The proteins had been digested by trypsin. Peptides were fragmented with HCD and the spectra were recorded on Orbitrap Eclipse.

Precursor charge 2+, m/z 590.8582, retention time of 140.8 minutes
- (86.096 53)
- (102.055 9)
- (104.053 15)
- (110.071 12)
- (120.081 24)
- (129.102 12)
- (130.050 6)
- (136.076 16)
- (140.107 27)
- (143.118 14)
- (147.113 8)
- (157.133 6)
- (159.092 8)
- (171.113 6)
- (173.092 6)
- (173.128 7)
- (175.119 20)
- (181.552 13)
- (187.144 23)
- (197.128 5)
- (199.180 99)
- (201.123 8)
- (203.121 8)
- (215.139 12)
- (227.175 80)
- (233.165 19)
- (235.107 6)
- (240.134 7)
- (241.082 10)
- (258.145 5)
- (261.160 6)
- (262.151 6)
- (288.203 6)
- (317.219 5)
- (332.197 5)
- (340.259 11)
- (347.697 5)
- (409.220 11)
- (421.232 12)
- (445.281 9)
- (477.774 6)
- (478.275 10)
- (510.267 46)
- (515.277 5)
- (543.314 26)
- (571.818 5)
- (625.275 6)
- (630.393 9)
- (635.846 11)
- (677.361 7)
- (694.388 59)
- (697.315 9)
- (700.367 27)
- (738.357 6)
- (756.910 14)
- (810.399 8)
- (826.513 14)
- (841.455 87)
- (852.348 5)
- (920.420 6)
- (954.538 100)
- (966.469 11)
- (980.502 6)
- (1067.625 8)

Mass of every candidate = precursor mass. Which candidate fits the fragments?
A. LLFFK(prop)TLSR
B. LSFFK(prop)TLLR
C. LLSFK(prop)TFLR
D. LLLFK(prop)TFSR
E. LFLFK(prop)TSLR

D, LLLFK(prop)TFSR. The counts of b and y ions that match are 6 for A, 4 for B, 6 for C, 13 for D and 4 for E.

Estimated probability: 90%
What each peak is: 86.096 [imm(L/I)], 120.081 [imm(F)], 175.119 [y1], 199.180 [a2], 227.175 [b2], 233.165 [internal-LF-CO], 235.107 [internal-FS], 261.160 [internal-LF], 262.151 [y2], 332.197 [internal-FK(prop)], 340.259 [b3], 347.697 [y5++], 409.220 [y3], 421.232 [y6++], 445.281 [internal-LFK(prop)], 477.774 [y7++], 510.267 [y4], 677.361 [y5-NH3], 694.388 [y5], 841.455 [y6], 954.538 [y7], 1067.625 [y8]